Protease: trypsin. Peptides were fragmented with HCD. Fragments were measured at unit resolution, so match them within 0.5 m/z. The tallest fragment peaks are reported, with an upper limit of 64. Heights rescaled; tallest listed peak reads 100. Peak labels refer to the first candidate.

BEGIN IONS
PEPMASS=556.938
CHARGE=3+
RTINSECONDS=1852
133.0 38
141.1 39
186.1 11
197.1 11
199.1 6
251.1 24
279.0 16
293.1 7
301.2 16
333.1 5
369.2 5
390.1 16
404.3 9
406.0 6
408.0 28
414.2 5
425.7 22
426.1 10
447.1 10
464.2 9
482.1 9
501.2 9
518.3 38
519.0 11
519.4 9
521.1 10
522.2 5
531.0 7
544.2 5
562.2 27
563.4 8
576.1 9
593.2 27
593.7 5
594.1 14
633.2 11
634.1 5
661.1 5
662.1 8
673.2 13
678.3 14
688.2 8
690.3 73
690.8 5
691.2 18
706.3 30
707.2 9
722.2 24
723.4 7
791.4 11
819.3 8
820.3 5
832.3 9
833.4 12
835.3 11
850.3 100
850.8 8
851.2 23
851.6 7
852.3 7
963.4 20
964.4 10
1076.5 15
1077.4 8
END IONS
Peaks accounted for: 404.3: y(3) +TRK; 518.3: y(4) +N; 690.3: y(6) +GD; 850.3: y(7) +C[Carbamidomethyl]; 425.7: y(7)++; 963.4: y(8) +L; 482.1: y(8)++; 1076.5: y(9) +L; 186.1: b(1) +[Carbamidomethyl]-K; 301.2: b(2) +D; 464.2: b(3) +Y; 593.2: b(4) +E; 706.3: b(5) +L; 819.3: b(6) +L; 519.0: b(8)++ +C[Carbamidomethyl]G; 501.2: y(4)-NH3; 673.2: y(6)-NH3; 832.3: y(7)-H2O; 447.1: b(3)-NH3; 688.2: b(5)-H2O; 678.3: a(5); 576.1: b(4)-NH3 or b(9)++; 633.2: y(5) or b(10)++; 707.2: b(5) isotope; 820.3: b(6) isotope; 964.4: y(8) isotope; 1077.4: y(9) isotope
Putative IDs:
* [Carbamidomethyl]-KDYELLC[Carbamidomethyl]GDNTRK (65%)
* K[Carbamidomethyl]DYELLC[Carbamidomethyl]GDNTRK (20%)
These differ only in where the modification sits.